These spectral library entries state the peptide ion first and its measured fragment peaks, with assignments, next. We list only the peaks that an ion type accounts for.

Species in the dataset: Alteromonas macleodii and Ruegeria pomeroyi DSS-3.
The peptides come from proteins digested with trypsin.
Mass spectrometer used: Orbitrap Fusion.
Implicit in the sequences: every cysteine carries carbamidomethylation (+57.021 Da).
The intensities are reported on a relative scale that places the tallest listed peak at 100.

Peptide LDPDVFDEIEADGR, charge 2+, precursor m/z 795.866
175.12	16	y1
201.12	49	a2
229.12	58	b2
232.14	54	y2
547.25	29	y5
660.33	24	y6
681.81	20	y12++
789.37	35	y7
904.40	56	y8
1051.47	100	y9
1150.54	30	y10
1265.56	22	y11
1362.61	19	y12
Posterior probability: 0.99

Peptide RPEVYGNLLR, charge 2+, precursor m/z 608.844
157.11	27	y1-H2O
158.09	12	y1-NH3
175.12	72	y1
199.11	6	int. PE-CO
227.10	11	int. PE
237.13	5	b2-NH3
254.16	14	b2
271.18	12	y2-NH3
285.16	5	int. GNL
288.20	4	y2
326.17	5	int. PEV
366.17	4	b3-NH3
383.20	9	b3
408.70	3	b7++
465.24	4	b8++
482.27	5	b4
498.30	3	y4-NH3
530.79	7	y9++
572.35	6	y5
599.84	29	precursor-H2O++
600.33	100	precursor-NH3++
645.34	5	b5
702.36	7	b6
735.41	12	y6
788.41	4	a7
799.37	10	b7-NH3
816.40	31	b7
834.48	20	y7
901.49	19	a8
912.46	7	b8-NH3
929.48	24	b8
963.53	15	y8
1014.57	17	a9
1025.54	4	b9-NH3
1042.57	18	b9
1060.58	51	y9
Posterior probability: 0.99

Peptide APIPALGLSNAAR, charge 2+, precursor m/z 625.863
158.09	3	y1-NH3
169.10	69	b2
171.11	3	int. LG
175.12	15	y1
183.15	5	int. PI-CO
211.14	3	int. PI
242.15	2	int. ALG
246.16	4	y2
254.19	3	a3
264.17	3	b3-H2O
282.18	16	b3
339.20	4	int. PALG
431.24	2	y4
452.29	2	int. PALGL
485.28	24	y10++
518.27	10	y5
631.35	5	y6
688.38	31	y7
801.46	24	y8
872.50	17	y9
952.52	4	y10-NH3
969.55	100	y10
1082.63	9	y11
Posterior probability: 0.99

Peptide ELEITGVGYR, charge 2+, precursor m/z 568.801
158.09	6	y1-NH3
159.08	4	int. TG
175.12	18	y1
193.10	4	int. GY-CO
215.14	80	a2
221.09	3	int. GY
225.12	29	b2-H2O
243.13	28	b2
315.17	1	int. TGVG
321.16	4	y2-NH3
338.18	3	y2
344.18	2	a3
354.17	19	b3-H2O
372.18	14	b3
378.18	9	y3-NH3
395.20	29	y3
467.25	2	b4-H2O
477.25	2	y4-NH3
494.27	8	y4
534.27	3	y5-NH3
551.29	57	y5
634.33	3	y6-H2O
635.32	3	y6-NH3
652.34	100	y6
747.42	2	y7-H2O
765.42	44	y7
876.46	6	y8-H2O
894.47	46	y8
Posterior probability: 0.99